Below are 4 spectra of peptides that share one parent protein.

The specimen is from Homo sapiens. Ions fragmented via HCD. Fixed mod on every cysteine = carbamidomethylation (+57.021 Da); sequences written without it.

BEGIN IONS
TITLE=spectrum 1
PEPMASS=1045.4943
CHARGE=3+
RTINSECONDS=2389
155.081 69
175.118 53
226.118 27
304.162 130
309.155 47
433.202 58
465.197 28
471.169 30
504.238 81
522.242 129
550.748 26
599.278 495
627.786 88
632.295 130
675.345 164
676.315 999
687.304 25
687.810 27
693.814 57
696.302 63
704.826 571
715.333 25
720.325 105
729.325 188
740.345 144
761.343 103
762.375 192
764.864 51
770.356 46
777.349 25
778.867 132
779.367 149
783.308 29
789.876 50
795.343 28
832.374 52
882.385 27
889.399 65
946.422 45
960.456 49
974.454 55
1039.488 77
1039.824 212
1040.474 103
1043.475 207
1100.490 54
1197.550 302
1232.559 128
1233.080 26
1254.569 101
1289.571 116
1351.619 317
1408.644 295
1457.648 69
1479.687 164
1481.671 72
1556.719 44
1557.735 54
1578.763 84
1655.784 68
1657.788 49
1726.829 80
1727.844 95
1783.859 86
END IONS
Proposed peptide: KGNDLFSPDEEGPAVVAGPGPGPGGAEGAAEER (99%)
Explained peaks: 676.315 (y(15)^2); 704.826 (y(16)^2); 599.278 (y(13)^2); 1351.619 (y(15)); 1197.550 (y(13)); 1408.644 (y(16)); 1039.824 (parent-17^3); 1043.475 (y(11)); 762.375 (b(7)); 729.325 (b(14)^2); 675.345 (b(6)); 1479.687 (y(17)); 779.367 (b(15)^2 M+1); 740.345 (y(17)^2); 778.867 (b(15)^2); 304.162 (y(2)); 632.295 (y(6)); 522.242 (y(11)^2); 1232.559 (b(11)); 1289.571 (b(12)); 720.325 (b(14)-18^2); 761.343 (y(7)); 1254.569 (y(14)); 1727.844 (b(17) M+1); 627.786 (y(14)^2); 1783.859 (b(18)); 1578.763 (y(18)); 504.238 (y(4)); 1726.829 (b(17)); 1039.488 (parent-18^3); 1457.648 (b(14)); 155.081 (int. GP); 1655.784 (b(16)); 889.399 (y(9)); 696.302 (y(16)-17^2); 433.202 (y(3)); 693.814 (b(13)^2); 974.454 (b(9)); 1557.735 (b(15) M+1); 1100.490 (y(12)); 175.118 (y(1)); 832.374 (y(8)); 789.876 (y(18)^2); 960.456 (b(20)-18^2); 309.155 (int. GPGP); 770.356 (b(15)-17^2); 946.422 (y(10)); 1556.719 (b(15)); 471.169 (int. PDEE); 465.197 (y(10)-17^2); 226.118 (int. GPA); 550.748 (y(12)^2)

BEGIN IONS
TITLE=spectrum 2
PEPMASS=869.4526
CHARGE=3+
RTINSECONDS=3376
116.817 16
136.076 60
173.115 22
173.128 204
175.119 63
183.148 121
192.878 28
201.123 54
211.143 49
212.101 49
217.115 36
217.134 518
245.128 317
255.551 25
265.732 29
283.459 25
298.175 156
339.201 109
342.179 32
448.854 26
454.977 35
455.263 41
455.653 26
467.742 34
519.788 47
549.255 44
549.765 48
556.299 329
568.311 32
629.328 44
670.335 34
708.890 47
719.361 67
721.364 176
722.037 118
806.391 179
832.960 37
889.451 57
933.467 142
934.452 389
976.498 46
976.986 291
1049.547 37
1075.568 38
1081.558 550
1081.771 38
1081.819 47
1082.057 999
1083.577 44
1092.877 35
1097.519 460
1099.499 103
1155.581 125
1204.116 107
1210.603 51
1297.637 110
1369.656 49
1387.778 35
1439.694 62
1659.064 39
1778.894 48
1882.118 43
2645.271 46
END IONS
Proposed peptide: SLPFPISSPLQAASIYGASYPFHR (99%)
Explained peaks: 1082.057 (y(20)^2 M+1); 1081.558 (y(20)^2); 1097.519 (y(9)); 934.452 (y(8)); 556.299 (y(4)); 173.128 (a(2)); 806.391 (y(6)); 298.175 (b(3)); 1297.637 (y(11)); 339.201 (int. PLQ); 719.361 (y(5)); 175.119 (y(1)); 1439.694 (y(13)); 136.076 (Imm-Y); 889.451 (y(16)^2); 201.123 (b(2)); 1210.603 (y(10)); 976.498 (y(18)^2); 549.255 (y(9)^2); 629.328 (int. PFPISS); 455.263 (int. LPFP); 342.179 (int. PFP); 568.311 (int. PLQAAS)

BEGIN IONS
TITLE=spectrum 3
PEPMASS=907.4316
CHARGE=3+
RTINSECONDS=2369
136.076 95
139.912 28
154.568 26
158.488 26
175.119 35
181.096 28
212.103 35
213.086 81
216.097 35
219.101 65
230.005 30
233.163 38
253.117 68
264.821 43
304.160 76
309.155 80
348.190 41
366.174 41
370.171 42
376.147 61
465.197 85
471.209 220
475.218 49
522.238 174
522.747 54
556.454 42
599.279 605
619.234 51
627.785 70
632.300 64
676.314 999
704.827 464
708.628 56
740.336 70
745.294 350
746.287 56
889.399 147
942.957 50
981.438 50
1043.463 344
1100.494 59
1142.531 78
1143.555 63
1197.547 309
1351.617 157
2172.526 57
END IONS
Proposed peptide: LFSPDEEGPAVVAGPGPGPGGAEGAAEER (99%)
Explained peaks: 676.314 (y(15)^2); 599.279 (y(13)^2); 704.827 (y(16)^2); 1043.463 (b(10)); 1197.547 (y(13)); 522.238 (y(11)^2); 1351.617 (y(15)); 889.399 (y(9)); 465.197 (y(10)-17^2); 213.086 (int. PD); 309.155 (int. GPGP); 1142.531 (b(11)); 304.160 (y(2)); 627.785 (y(14)^2); 740.336 (y(17)^2); 632.300 (y(6)); 1100.494 (y(12)); 942.957 (y(22)-18^2); 366.174 (int. PGPGG); 348.190 (b(3)); 233.163 (a(2)); 212.103 (int. GPG); 175.119 (y(1))

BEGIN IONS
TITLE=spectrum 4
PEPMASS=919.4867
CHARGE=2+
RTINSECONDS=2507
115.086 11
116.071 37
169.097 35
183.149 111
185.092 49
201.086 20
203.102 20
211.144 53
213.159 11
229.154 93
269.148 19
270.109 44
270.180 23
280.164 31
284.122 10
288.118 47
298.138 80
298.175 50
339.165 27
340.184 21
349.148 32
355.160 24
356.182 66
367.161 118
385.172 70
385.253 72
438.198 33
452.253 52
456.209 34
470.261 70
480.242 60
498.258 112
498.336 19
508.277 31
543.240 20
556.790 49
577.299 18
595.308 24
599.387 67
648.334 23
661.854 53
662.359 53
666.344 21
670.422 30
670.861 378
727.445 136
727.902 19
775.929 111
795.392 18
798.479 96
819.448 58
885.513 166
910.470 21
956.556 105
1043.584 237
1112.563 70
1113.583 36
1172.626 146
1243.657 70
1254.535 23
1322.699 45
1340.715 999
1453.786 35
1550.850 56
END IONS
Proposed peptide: EASPLPAESASAGATLRPL (99%)
Explained peaks: 1340.715 (y(14)); 670.861 (y(14)^2); 1043.584 (y(11)); 885.513 (y(9)); 1172.626 (y(12)); 727.445 (y(7)); 367.161 (b(4)-18); 498.258 (b(5)); 775.929 (y(16)^2); 956.556 (y(10)); 798.479 (y(8)); 229.154 (y(2)); 298.138 (int. PAE); 385.253 (y(3)); 385.172 (b(4)); 1243.657 (y(13)); 470.261 (y(10)-17^2); 599.387 (y(5)); 480.242 (b(5)-18); 819.448 (y(17)^2); 1550.850 (y(16)); 662.359 (y(14)-18^2 M+1); 211.144 (y(2)-18); 661.854 (y(14)-18^2); 298.175 (int. SPL); 185.092 (int. SP); 288.118 (b(3)); 1322.699 (y(14)-18); 270.109 (b(3)-18); 169.097 (int. PA); 1453.786 (y(15)); 456.209 (int. PAESA); 280.164 (int. SPL-18); 508.277 (int. PLPAE); 670.422 (y(6)); 595.308 (b(6)); 648.334 (b(7)-18); 666.344 (b(7)); 910.470 (parent-18^2); 201.086 (b(2)); 543.240 (int. PAESAS); 498.336 (y(4)); 795.392 (b(8)); 577.299 (b(6)-18)

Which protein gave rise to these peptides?
Homeobox protein MSX-2 (MSX2, P35548).

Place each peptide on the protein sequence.
KGNDLFSPDEEGPAVVAGPGPGPGGAEGAAEER (6-38), LFSPDEEGPAVVAGPGPGPGGAEGAAEER (10-38), EASPLPAESASAGATLRPL (61-79), SLPFPISSPLQAASIYGASYPFHR (221-244).

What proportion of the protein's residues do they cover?
76 of 267 amino acid residues (28%).